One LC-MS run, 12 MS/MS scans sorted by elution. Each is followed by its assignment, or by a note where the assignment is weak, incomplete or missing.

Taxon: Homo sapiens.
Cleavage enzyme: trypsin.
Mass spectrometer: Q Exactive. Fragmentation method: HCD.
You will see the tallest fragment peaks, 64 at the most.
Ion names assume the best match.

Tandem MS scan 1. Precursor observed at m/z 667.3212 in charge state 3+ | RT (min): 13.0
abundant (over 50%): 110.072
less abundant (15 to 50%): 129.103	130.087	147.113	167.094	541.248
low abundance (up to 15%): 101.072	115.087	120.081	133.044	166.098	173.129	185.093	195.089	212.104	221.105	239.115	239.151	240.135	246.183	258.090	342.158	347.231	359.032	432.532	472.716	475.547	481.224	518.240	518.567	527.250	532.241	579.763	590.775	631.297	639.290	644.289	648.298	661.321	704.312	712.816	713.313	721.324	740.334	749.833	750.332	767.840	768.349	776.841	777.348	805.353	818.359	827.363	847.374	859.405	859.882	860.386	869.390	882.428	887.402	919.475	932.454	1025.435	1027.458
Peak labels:
y1 +K: 147.113
y2 +V: 246.183
y3 +T: 347.231
y8: 919.475
b2 +HT: 239.115
b6: 740.334
b7 +F: 887.402
b8++ +H(cam): 541.248
b9++ +V: 590.775
b10++ +D: 648.298
b11++ +E: 712.816
b12++ +Q: 776.841
b13++ +T: 827.363
y1-H2O: 129.103
y1-NH3: 130.087
b2-H2O: 221.105
b7-H2O: 869.390
b8-H2O++: 532.241
b10-H2O++: 639.290
b11-NH3++: 704.312
b12-H2O++: 767.840
b13-H2O++: 818.359
a7: 859.405
precursor-H2O+++: 661.321
internal FH(cam): 342.158
immonium Q: 101.072
immonium H: 110.072
immonium F: 120.081
b11++ isotope: 713.313
b12++ isotope: 777.348
Possible sequences:
* HTTERDFH(cam)VDEQTTVK	75%

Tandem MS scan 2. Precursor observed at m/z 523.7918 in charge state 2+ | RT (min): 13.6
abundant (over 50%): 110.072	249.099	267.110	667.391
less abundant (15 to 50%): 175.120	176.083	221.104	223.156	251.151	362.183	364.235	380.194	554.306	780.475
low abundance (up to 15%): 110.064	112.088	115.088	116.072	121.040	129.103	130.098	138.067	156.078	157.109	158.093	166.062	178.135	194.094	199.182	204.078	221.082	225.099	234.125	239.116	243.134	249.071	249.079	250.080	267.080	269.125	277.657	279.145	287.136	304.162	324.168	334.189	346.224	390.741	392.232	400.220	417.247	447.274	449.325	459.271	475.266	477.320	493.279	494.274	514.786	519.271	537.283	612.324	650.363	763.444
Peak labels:
y1 +R: 175.120
y2 +E: 304.162
y3 +L: 417.247
y4 +H: 554.306
y4++: 277.657
y5 +I: 667.391
y6 +I: 780.475
y6++: 390.741
y7++ +H: 459.271
b2 +EH: 267.110
b3 +I: 380.194
b4 +I: 493.279
y1-H2O: 157.109
y1-NH3: 158.093
y2-NH3: 287.136
y3-NH3: 400.220
y4-NH3: 537.283
y5-NH3: 650.363
y6-NH3: 763.444
b2-H2O: 249.099
b3-H2O: 362.183
b4-H2O: 475.266
b5-H2O: 612.324
a2: 239.116
precursor-H2O++: 514.786
internal HI-CO: 223.156
internal LE: 243.134
internal HI: 251.151
internal HII: 364.235
internal IIHL: 477.320
immonium H: 110.072
immonium R-NH3: 112.088
Possible sequences:
* EHIIHLER	99%
Precursor error: +2.1 ppm
Share of listed intensity explained: 78%
Bonds covered: 7 of 7
Order not fixed by the main ion series: none

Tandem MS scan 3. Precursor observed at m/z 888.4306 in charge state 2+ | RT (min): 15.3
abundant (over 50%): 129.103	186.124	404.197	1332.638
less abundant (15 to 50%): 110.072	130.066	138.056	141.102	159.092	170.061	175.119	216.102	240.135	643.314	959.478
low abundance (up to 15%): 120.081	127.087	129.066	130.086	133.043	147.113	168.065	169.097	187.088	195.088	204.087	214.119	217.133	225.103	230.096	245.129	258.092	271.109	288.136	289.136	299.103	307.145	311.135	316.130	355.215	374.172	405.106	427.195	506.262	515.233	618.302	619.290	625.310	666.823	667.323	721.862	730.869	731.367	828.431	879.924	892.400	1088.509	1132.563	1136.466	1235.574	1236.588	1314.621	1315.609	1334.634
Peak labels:
y1 +R: 175.119
y4 +TTE: 506.262
y5 +H: 643.314
y6 +K(cam): 828.431
y7 +M: 959.478
y8 +E: 1088.509
y9 +F: 1235.574
y9++: 618.302
y10 +P: 1332.638
y10++: 666.823
y11++ +K: 730.869
b2 +WE: 316.130
y5-H2O: 625.310
y10-H2O: 1314.621
y10-NH3: 1315.609
y11-H2O++: 721.862
b3-NH3: 427.195
a2: 288.136
precursor-NH3++: 879.924
internal PFE: 374.172
immonium H: 110.072
immonium F: 120.081
immonium W: 159.092
y10++ isotope: 667.323
y9 isotope: 1236.588
Possible sequences:
* WEKPFEMK(cam)HTTER	75%

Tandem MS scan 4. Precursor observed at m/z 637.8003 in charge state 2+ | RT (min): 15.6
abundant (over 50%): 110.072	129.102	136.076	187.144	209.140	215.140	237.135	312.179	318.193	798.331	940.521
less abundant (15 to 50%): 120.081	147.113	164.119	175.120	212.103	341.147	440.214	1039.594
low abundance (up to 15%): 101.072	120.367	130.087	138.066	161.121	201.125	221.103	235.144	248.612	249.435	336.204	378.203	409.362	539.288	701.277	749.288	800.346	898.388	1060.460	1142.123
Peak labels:
y1 +R: 175.120
y2 +H: 312.179
y5 +NC(cam)D: 701.277
y6 +P: 798.331
y8 +YV: 1060.460
b2 +TL: 215.140
b3 +Y: 378.203
a2: 187.144
internal PN: 212.103
immonium H: 110.072
immonium Y: 136.076
Possible sequences:
* TLYVPNC(cam)DHR	99%
Precursor error: -1.0 ppm
Share of listed intensity explained: 45%
Bonds covered: 6 of 9
Order not fixed by the main ion series: T1-L2, N6-D8

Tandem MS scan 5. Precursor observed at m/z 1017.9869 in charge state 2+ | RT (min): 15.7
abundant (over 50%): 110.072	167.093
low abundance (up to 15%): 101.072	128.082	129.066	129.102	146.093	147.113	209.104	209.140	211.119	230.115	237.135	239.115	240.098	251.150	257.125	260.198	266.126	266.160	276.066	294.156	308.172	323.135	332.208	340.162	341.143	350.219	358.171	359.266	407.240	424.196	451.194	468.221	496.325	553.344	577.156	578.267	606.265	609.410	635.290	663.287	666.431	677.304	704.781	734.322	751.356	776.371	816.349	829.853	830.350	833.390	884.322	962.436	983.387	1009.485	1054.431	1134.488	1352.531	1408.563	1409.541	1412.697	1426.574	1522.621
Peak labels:
y1 +K: 147.113
y2 +L: 260.198
y3 +V: 359.266
y4 +H: 496.325
y5 +I: 609.410
b2 +QQ: 257.125
b3 +T: 358.171
b6 +QH(cam)A: 751.356
b12: 1426.574
y1-H2O: 129.102
b2-H2O: 239.115
b2-NH3: 240.098
b3-H2O: 340.162
b3-NH3: 341.143
b4-H2O: 468.221
b5-NH3: 663.287
b6-NH3: 734.322
b7-NH3: 833.390
b8-NH3: 962.436
b10-NH3: 1134.488
b12-H2O: 1408.563
b12-NH3: 1409.541
b12-H2O++: 704.781
b13-NH3: 1522.621
b14-H2O++: 829.853
b14-NH3++: 830.350
a1: 101.072
precursor-NH3++: 1009.485
internal HV-CO: 209.140
internal QT: 230.115
internal HV: 237.135
internal IH: 251.150
internal H(cam)A: 266.126
internal DC(cam): 276.066
internal IHV: 350.219
internal TQH(cam): 424.196
immonium H: 110.072
Possible sequences:
* QQTQH(cam)AVEGDC(cam)DIHVLK	65%

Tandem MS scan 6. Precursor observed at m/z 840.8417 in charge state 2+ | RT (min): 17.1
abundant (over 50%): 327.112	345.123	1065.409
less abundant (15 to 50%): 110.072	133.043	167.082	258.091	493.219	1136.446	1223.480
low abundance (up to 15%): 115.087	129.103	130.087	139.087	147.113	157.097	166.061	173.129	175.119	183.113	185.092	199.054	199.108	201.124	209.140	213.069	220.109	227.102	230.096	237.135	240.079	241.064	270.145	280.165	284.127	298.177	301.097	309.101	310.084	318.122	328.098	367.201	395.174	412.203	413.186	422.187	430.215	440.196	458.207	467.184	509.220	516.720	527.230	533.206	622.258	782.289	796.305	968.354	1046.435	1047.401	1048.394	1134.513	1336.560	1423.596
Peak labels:
y1 +R: 175.119
y4 +SAC(cam): 493.219
y5 +E: 622.258
y6 +C(cam): 782.289
y8 +EG: 968.354
y9 +P: 1065.409
y9++: 533.206
y10 +A: 1136.446
y11 +S: 1223.480
y12 +L: 1336.560
y13 +S: 1423.596
b2 +C(cam)P: 258.091
b3 +S: 345.123
b4 +L: 458.207
y2-NH3: 318.122
y9-H2O: 1047.401
b2-H2O: 240.079
b3-H2O: 327.112
b4-H2O: 440.196
b5-H2O: 527.230
a1: 133.043
a2: 230.096
a4: 430.215
internal PS-CO: 157.097
internal PS-H2O: 167.082
internal SL-CO: 173.129
internal SL-H2O: 183.113
internal PS: 185.092
internal PE-CO: 199.108
internal SL: 201.124
internal PE: 227.102
internal PSL-H2O: 280.165
internal PEG: 284.127
internal PSL: 298.177
Possible sequences:
* C(cam)PSLSAPEGC(cam)ESAC(cam)R	99%
Precursor error: -0.8 ppm
Share of listed intensity explained: 69%
Bonds covered: 10 of 14
Order not fixed by the main ion series: C1-P2, E8-G9, S12-C14

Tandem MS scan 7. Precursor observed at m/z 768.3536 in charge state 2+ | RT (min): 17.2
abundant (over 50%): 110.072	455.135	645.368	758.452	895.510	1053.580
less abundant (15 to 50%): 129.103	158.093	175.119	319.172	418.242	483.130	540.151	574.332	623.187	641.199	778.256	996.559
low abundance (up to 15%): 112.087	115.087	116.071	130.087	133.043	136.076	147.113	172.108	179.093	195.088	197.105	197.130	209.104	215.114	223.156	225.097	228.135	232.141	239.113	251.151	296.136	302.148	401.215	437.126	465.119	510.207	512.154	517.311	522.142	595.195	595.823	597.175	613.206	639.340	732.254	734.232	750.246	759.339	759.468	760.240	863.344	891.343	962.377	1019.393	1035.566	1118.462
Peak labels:
y1 +R: 175.119
y2 +G: 232.141
y3 +S: 319.172
y4 +V: 418.242
y5 +V: 517.311
y6 +G: 574.332
y7 +A: 645.368
y8 +L: 758.452
y9 +H: 895.510
y10 +T: 996.559
y11 +G: 1053.580
y12++ +H: 595.823
y13++ +S: 639.340
b4: 483.130
b5 +G: 540.151
b6 +T: 641.199
b7 +H: 778.256
b8 +L: 891.343
b9 +A: 962.377
b10 +G: 1019.393
b10++: 510.207
b11 +V: 1118.462
y1-NH3: 158.093
y2-NH3: 215.114
y3-NH3: 302.148
y4-NH3: 401.215
y11-H2O: 1035.566
b4-H2O: 465.119
b5-H2O: 522.142
b6-H2O: 623.187
b7-H2O: 760.240
a4: 455.135
a5: 512.154
a6: 613.206
a8: 863.344
internal HG: 195.088
internal SH-CO: 197.105
internal HL-CO: 223.156
internal SH: 225.097
internal AGV: 228.135
internal TH: 239.113
internal HL: 251.151
internal HGT: 296.136
immonium H: 110.072
immonium R-NH3: 112.087
Possible sequences:
* C(pyrocam)DSHGTHLAGVVSGR	75%

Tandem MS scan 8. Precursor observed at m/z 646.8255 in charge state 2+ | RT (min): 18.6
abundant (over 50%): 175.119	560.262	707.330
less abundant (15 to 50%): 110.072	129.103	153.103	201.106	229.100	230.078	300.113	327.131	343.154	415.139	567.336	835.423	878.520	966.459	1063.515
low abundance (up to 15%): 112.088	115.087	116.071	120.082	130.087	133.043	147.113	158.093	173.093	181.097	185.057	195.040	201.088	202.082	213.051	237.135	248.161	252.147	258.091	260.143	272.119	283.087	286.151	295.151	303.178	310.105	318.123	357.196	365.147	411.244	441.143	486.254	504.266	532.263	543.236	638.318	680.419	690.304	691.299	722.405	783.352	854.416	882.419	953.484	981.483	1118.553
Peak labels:
y1 +R: 175.119
y3 +VH: 411.244
y5 +GV: 567.336
y6 +L: 680.419
y8 +PT: 878.520
b2 +C(pyrocam)R: 300.113
b3 +D: 415.139
b7: 783.352
b8 +V: 882.419
b9 +V: 981.483
y1-NH3: 158.093
y2-NH3: 295.151
b2-NH3: 283.087
a2: 272.119
a8: 854.416
a9: 953.484
precursor-NH3++: 638.318
immonium H: 110.072
immonium R-NH3: 112.088
Possible sequences:
* C(pyrocam)RDPTLGVVHR	40%

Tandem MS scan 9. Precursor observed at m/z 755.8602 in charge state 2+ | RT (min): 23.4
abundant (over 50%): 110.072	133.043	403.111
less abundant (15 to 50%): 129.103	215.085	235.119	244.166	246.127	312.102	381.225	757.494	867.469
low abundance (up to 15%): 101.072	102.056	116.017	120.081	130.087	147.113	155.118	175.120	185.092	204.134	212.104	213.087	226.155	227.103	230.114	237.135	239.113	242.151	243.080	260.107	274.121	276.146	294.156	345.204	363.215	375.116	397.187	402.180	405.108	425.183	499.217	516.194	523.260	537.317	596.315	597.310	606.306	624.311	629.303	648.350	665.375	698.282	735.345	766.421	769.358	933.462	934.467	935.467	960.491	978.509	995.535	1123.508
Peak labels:
y1 +K: 147.113
y2 +P: 244.166
y3 +H: 381.225
y5 +GV: 537.317
y6 +Q: 665.375
y7 +T: 766.421
y8 +T: 867.469
y9 +Q: 995.535
b2 +C(pyrocam)V: 243.080
b3 +C(cam): 403.111
b4 +L: 516.194
y1-H2O: 129.103
y1-NH3: 130.087
y2-H2O: 226.155
y3-H2O: 363.215
y6-NH3: 648.350
y9-NH3: 978.509
a1: 116.017
a2: 215.085
a3: 375.116
internal QT-H2O: 212.104
internal QT: 230.114
internal HP: 235.119
internal VH: 237.135
internal LQ: 242.151
internal C(cam)L-CO: 246.127
internal VC(cam): 260.107
internal C(cam)L: 274.121
internal GVH: 294.156
internal C(cam)LQ: 402.180
immonium Q: 101.072
immonium H: 110.072
immonium C(cam): 133.043
Possible sequences:
* C(pyrocam)VC(cam)LQTTQGVHPK	75%

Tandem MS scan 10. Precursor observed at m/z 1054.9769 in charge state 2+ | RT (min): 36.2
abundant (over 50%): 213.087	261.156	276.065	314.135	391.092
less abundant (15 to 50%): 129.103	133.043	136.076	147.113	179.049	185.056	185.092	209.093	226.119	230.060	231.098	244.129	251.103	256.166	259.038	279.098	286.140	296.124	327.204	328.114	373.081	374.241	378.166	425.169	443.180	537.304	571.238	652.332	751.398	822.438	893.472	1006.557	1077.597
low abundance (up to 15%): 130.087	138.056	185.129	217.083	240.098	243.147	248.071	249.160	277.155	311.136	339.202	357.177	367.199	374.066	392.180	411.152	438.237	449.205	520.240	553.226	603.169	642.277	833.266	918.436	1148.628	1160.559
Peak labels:
y1 +K: 147.113
y2 +N: 261.156
y3 +I: 374.241
y4 +Y: 537.304
y5 +D: 652.332
y6 +V: 751.398
y7 +A: 822.438
y8 +A: 893.472
y9 +L: 1006.557
y10 +A: 1077.597
y11 +A: 1148.628
b2 +C(cam)D: 276.065
b3 +D: 391.092
b5 +PD: 603.169
b7 +TE: 833.266
y1-H2O: 129.103
y1-NH3: 130.087
y2-H2O: 243.147
y2-NH3: 244.129
b3-H2O: 373.081
a1: 133.043
a2: 248.071
internal DP-CO: 185.092
internal AL: 185.129
internal DP: 213.087
internal DT: 217.083
internal TE: 231.098
internal YI-CO: 249.160
internal DY-CO: 251.103
internal AAL: 256.166
internal YI: 277.155
internal DY: 279.098
internal AVD: 286.140
internal PDT-H2O: 296.124
internal PDT: 314.135
internal AALA: 327.204
internal DDP: 328.114
internal AAVD: 357.177
internal VDY: 378.166
internal DYI: 392.180
internal PDTE: 443.180
internal AVDY: 449.205
internal PDTEQ: 571.238
internal PDTEQA: 642.277
immonium Y: 136.076
Possible sequences:
* C(cam)DDPDTEQAALAAVDYINK	99%
Precursor error: +1.2 ppm
Share of listed intensity explained: 82%
Bonds covered: 15 of 18
Order not fixed by the main ion series: C1-D2, P4-D5, T6-E7

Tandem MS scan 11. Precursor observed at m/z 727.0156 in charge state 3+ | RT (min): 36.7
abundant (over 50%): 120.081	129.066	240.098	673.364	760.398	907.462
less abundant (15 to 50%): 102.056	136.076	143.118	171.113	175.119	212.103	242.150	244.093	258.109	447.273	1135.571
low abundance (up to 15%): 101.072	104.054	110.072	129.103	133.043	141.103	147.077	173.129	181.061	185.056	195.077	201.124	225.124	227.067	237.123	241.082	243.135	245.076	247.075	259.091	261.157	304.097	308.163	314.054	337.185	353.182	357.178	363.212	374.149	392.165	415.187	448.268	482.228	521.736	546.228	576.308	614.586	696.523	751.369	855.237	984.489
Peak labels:
y1 +R: 175.119
y3 +K(cam)S: 447.273
y4 +E: 576.308
y5 +P: 673.364
y5++: 337.185
y6 +S: 760.398
y7 +F: 907.462
y9 +DL: 1135.571
b2 +EQ: 258.109
b2-H2O: 240.098
b2-NH3: 241.082
b3-H2O: 353.182
b4-NH3: 482.228
a1: 102.056
internal GL-CO: 143.118
internal GL: 171.113
internal LE-H2O: 225.124
internal ED-H2O: 227.067
internal QL: 242.150
internal LE: 243.135
internal QD: 244.093
internal ED: 245.076
internal DM: 247.075
internal DMG: 304.097
internal LQD: 357.178
immonium Q: 101.072
immonium M: 104.054
immonium F: 120.081
Possible sequences:
* EQLQDMGLEDLFSPEK(cam)SR	40%

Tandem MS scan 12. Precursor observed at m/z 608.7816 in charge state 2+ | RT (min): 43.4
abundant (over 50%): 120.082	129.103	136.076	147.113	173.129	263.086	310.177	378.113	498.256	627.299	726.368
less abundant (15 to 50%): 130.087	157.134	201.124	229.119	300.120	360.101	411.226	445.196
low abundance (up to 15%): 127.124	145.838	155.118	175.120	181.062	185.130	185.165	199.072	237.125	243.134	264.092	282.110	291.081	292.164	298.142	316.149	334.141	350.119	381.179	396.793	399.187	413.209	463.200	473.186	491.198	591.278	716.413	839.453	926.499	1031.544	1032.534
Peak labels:
y1 +K: 147.113
y2 +Y: 310.177
y3 +T: 411.226
y4 +S: 498.256
y5 +E: 627.299
y6 +V: 726.368
y7 +L: 839.453
b2 +C(pyrocam)F: 291.081
b3 +S: 378.113
b4 +L: 491.198
y1-H2O: 129.103
y1-NH3: 130.087
y2-H2O: 292.164
b3-H2O: 360.101
b4-H2O: 473.186
a2: 263.086
a3: 350.119
a4: 463.200
internal SL-CO: 173.129
internal SL: 201.124
internal VE: 229.119
internal VES-H2O: 298.142
internal VES: 316.149
immonium F: 120.082
immonium Y: 136.076
Possible sequences:
* C(pyrocam)FSLVESTYK	75%